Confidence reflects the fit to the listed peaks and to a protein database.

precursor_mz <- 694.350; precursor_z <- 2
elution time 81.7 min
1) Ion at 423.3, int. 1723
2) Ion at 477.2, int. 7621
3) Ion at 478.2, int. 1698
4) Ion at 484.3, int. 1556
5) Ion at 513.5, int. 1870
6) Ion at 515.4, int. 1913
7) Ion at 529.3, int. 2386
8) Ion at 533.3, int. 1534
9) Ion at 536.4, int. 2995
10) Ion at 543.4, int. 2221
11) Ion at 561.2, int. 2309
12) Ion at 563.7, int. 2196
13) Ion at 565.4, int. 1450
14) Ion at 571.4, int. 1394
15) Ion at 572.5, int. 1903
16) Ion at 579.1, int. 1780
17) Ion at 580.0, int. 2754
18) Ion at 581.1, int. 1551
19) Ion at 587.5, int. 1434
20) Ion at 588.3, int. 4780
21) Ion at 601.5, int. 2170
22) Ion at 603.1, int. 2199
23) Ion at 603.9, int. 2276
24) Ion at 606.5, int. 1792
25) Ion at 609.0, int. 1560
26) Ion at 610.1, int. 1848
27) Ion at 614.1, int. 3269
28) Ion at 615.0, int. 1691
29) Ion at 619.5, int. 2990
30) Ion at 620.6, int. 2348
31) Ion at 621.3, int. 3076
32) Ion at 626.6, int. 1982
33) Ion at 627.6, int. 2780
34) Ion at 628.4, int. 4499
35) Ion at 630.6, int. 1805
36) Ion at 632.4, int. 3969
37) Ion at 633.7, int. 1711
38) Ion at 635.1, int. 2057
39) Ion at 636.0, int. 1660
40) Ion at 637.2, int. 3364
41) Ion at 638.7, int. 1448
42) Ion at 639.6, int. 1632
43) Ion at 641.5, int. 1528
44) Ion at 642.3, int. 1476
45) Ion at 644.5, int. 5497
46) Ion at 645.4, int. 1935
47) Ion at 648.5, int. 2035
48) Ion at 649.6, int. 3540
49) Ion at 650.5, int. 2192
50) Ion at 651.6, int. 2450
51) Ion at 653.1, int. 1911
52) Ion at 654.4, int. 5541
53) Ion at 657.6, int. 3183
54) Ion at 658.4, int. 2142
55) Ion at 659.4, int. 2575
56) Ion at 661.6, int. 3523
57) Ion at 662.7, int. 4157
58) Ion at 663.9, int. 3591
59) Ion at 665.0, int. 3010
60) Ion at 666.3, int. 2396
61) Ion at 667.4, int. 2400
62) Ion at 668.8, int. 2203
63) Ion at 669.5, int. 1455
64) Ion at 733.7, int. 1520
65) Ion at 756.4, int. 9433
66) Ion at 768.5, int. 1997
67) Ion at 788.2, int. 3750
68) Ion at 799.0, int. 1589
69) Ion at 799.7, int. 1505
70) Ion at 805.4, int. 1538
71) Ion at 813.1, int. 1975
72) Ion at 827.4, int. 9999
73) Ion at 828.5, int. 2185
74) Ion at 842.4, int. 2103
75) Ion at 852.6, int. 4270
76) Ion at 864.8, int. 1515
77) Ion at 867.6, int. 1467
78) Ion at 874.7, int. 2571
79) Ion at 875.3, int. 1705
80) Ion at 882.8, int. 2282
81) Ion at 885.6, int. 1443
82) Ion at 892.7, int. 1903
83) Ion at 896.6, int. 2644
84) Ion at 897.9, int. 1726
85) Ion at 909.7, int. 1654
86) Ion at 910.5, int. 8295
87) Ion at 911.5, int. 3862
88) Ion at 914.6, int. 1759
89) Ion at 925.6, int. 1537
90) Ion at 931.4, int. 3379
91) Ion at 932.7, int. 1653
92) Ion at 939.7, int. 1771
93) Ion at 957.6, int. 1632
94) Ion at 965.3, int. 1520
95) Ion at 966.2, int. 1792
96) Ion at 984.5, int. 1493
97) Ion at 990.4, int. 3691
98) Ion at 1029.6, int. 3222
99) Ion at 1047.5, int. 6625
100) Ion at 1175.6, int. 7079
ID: VLGAGYAGYLM(ox)EK (near certain, 99%)
PTMs: oxidation on M11 | Elemental formula: C63H98N14O19S | Calculated mass: 1386.6853 Da | Explained intensity: 22% | Bonds covered: 7 of 12 | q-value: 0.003 | Measured neutral mass: 1386.685 Da | Order taken from the database: V1-L2, G3-A4, G8-Y9, M11-K13
Assignments: y(7) at 827.4, y(6) at 756.4, y(11) at 1175.6, y(9) at 1047.5, y(11)^2 at 588.3, b(9) at 852.6, b(7) at 632.4, y(8) at 990.4, y(4) at 536.4, b(6) at 561.2, y(7) iso1 at 828.5, y(3) at 423.3

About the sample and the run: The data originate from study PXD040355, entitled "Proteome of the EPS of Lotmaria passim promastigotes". The digesting enzyme was trypsin. Fragmentation: CID; instrument: LTQ Orbitrap Velos. MS2 resolution: low (0.5 m/z tolerance).